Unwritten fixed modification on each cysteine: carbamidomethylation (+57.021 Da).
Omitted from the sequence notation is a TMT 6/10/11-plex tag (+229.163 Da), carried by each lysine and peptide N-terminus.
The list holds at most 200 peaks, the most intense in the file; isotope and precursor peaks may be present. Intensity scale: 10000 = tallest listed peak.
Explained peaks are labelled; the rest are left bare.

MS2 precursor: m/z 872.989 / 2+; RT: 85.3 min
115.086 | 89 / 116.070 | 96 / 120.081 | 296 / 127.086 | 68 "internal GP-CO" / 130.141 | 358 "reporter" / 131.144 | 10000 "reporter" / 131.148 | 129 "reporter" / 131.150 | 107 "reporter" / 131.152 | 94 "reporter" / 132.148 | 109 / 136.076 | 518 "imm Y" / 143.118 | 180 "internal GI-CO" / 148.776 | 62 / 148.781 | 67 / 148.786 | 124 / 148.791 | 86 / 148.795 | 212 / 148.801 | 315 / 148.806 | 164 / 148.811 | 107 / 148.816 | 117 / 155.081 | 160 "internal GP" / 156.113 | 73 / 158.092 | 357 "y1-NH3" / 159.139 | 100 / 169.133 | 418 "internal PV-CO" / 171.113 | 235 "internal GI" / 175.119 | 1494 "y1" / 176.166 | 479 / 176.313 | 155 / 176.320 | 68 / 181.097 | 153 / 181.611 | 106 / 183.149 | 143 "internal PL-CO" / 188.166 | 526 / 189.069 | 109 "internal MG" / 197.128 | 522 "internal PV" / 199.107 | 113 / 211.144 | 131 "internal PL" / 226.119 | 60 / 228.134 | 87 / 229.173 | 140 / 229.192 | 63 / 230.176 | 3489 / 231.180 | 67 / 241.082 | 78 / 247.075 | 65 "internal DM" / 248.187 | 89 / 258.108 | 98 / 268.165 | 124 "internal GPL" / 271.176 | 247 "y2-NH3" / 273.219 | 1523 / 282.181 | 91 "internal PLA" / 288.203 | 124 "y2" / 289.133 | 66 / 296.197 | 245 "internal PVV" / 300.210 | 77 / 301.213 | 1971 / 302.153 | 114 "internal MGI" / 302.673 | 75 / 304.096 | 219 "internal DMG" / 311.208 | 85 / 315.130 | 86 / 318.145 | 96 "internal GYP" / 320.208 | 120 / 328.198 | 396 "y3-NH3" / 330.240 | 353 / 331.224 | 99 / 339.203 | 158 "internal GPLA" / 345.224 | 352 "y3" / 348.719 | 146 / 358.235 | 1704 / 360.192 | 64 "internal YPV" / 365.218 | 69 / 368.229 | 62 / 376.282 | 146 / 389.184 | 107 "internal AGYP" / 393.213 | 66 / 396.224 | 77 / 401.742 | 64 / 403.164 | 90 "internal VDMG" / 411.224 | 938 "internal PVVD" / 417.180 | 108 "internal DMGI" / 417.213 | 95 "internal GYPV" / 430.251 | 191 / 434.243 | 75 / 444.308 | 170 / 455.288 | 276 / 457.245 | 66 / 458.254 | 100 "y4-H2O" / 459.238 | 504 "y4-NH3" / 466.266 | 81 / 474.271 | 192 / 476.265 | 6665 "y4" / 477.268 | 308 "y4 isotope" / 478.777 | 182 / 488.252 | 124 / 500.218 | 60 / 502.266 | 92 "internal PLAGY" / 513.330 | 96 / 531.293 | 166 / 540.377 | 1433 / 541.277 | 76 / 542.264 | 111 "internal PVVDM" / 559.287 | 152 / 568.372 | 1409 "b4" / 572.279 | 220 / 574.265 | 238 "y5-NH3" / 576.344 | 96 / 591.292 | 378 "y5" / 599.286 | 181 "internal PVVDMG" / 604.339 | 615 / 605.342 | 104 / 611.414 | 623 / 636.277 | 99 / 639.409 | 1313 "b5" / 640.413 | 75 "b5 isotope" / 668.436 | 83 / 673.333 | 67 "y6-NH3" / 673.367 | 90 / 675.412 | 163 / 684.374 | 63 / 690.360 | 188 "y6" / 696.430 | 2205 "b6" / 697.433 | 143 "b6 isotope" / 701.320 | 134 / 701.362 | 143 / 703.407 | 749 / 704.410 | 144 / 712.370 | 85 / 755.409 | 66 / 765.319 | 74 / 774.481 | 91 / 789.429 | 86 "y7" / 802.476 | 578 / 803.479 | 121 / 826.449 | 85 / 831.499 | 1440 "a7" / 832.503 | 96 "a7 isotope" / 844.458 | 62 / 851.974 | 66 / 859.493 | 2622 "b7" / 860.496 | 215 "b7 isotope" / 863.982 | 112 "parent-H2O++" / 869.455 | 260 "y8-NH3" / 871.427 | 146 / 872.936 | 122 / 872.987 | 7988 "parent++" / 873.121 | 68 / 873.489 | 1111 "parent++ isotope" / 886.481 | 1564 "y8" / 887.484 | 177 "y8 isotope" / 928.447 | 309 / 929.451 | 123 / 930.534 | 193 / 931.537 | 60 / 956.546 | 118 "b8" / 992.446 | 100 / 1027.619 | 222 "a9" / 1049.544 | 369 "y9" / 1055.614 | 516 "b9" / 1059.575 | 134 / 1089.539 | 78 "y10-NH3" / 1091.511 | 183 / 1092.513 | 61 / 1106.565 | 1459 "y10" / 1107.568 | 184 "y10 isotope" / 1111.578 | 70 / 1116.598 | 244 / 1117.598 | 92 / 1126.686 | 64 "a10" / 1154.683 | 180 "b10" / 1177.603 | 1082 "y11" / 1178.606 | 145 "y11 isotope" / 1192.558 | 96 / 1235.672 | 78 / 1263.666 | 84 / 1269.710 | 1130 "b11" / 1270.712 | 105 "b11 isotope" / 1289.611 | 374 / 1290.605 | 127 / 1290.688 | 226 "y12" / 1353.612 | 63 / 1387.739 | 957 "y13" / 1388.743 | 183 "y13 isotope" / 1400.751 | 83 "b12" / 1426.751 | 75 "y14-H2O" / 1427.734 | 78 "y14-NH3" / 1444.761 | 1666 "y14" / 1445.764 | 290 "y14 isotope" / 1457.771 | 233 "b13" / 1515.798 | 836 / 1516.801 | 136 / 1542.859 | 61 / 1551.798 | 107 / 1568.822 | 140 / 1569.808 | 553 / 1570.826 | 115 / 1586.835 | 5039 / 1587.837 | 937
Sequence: AGPLAGYPVVDMGIR, almost certain, 99%
Calculated monoisotopic mass: 1743.9545 Da
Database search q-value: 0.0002
Organism: Escherichia coli
Residues the ladder does not order: none

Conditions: The analysed material came from Escherichia coli. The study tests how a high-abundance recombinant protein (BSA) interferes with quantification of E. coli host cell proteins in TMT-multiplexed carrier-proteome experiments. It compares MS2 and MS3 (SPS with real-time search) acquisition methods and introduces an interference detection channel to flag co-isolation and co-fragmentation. Sample details: strain: DH5-alpha; material: cell lysate digest; medium: LB broth. The peptides result from digestion with trypsin. Acquisition: HCD on Orbitrap Fusion.